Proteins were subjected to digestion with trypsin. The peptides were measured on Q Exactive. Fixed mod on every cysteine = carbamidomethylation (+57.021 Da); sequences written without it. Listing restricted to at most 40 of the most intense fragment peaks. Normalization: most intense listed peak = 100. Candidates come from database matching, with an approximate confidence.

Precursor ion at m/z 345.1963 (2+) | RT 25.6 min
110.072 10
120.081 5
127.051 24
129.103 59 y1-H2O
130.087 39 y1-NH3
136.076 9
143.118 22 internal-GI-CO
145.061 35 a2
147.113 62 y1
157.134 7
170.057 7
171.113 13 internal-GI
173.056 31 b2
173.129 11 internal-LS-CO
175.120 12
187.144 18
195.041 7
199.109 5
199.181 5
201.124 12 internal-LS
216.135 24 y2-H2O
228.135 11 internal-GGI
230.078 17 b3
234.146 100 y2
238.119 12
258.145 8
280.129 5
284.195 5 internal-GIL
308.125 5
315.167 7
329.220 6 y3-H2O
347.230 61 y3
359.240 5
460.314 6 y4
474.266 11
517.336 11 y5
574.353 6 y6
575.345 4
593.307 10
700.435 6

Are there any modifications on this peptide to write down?
No, nothing to report.

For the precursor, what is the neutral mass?
Subtract 1.00728 from the m/z and multiply the result by 2: 688.378 Da.

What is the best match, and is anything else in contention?
DGGILSK (99%)

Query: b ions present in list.
b2 and b3.

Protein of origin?
Lipoprotein (HMPREF9195_01444, A0AA87NQL0, Treponema medium), residues 111 to 117.

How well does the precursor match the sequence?
+3.6 ppm, based on a calculated m/z of 345.1951.

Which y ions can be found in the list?
y1, y2, y3, y4, y5 and y6.